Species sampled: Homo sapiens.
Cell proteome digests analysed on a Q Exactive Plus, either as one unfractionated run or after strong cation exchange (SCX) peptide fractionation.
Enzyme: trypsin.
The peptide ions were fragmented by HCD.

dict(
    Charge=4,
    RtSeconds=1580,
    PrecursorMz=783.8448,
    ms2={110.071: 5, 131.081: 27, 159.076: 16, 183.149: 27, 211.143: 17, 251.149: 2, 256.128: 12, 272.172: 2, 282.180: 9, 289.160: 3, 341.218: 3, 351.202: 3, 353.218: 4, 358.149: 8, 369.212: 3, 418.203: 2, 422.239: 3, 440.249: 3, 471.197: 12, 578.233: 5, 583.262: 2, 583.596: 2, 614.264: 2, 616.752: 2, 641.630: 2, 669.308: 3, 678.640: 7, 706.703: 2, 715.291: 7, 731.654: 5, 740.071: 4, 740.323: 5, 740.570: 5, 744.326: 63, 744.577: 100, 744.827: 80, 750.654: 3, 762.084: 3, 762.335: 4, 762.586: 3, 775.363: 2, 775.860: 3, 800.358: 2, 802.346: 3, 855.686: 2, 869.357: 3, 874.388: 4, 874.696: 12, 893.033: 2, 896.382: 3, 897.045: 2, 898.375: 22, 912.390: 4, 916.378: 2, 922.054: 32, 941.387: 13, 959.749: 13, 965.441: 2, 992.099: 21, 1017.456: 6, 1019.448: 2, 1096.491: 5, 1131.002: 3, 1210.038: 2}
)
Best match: SAPLAAGC[+57.0215]PDRC[+57.0215]EPARC[+57.0215]PPQPEHC[+57.0215]EGGR
Reliability: almost certain
PTMs: carbamidomethylation on C8, carbamidomethylation on C12, carbamidomethylation on C17 and carbamidomethylation on C24; Chemical formula: C125H198N44O43S4; Theoretical neutral mass: 3131.3542 Da; Precursor error: -1.3 ppm; Explained intensity: 81%; Cleavages seen: 15 of 27; Protein: Serine protease HTRA1 (HTRA1, Q92743); Measured neutral mass: 3131.350 Da; Residues whose order the peaks leave open: P9-D10, R11-E13, P14-Q20, P21-E22, G26-R28
Fragment ions:
* 289.160 = y3+
* 418.203 = y4+
* 578.233 = y5+
* 715.291 = y6+
* 358.149 = y6++
* 941.387 = y8+
* 471.197 = y8++
* 874.388 = y15++
* 583.262 = y15+++
* 731.654 = y18+++
* 802.346 = y20+++
* 855.686 = y21+++
* 874.696 = y22+++
* 898.375 = y23+++
* 922.054 = y24+++
* 959.749 = y25+++
* 992.099 = y26+++
* 744.326 = y26++++
* 762.084 = y27++++
* 159.076 = b2+
* 256.128 = b3+
* 369.212 = b4+
* 440.249 = b5+
* 1096.491 = b20++
* 351.202 = b4-H2O+
* 422.239 = b5-H2O+
* 131.081 = a2+
* 341.218 = a4+
* 282.180 = internal APL
* 353.218 = internal APLA
* 110.071 = imm(H)
* 583.596 = y15+++ 13C
* 744.577 = y26++++ 13C
* 744.827 = y26++++ 13C2
* 762.335 = y27++++ 13C
* 762.586 = y27++++ 13C2